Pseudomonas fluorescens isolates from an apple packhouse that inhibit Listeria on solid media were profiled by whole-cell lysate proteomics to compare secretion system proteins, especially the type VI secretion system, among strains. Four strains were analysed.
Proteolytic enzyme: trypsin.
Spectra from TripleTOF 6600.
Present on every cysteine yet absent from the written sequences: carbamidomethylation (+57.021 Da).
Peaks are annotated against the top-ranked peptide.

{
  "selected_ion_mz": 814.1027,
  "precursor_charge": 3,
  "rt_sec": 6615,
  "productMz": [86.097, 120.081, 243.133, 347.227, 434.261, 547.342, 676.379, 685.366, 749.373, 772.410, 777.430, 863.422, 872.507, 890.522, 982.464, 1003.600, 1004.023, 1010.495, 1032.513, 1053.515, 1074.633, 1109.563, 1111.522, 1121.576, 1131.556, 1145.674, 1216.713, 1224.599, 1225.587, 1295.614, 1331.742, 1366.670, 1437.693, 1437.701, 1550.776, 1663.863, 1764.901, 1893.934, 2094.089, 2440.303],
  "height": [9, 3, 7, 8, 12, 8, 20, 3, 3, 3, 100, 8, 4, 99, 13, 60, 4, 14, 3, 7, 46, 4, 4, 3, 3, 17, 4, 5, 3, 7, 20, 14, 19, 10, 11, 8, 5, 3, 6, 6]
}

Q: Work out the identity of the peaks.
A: {"777.430": "y7", "890.522": "y8", "1003.600": "y9", "1074.633": "y10", "676.379": "y6", "1331.742": "y13", "1145.674": "y11", "1366.670": "b13", "1010.495": "b9", "434.261": "y4", "1550.776": "b15", "1437.701": "b14", "86.097": "immonium L/I", "1663.863": "b16", "863.422": "b8", "547.342": "y5", "347.227": "y3", "243.133": "b2", "1295.614": "b12", "2094.089": "b20", "2440.303": "precursor", "1764.901": "b17", "1224.599": "b11", "1004.023": "b19^2+", "1109.563": "b10", "1216.713": "y12", "872.507": "y8-H2O", "749.373": "b7", "1893.934": "b18", "120.081": "immonium F"}

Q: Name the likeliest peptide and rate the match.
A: IEAGKSYNFVDAAALLTELSTVK
Confidence: 0.99

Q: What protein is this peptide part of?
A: Large ribosomal subunit protein uL1 (rplA, A0A0D0TJ20), residues 15 to 37.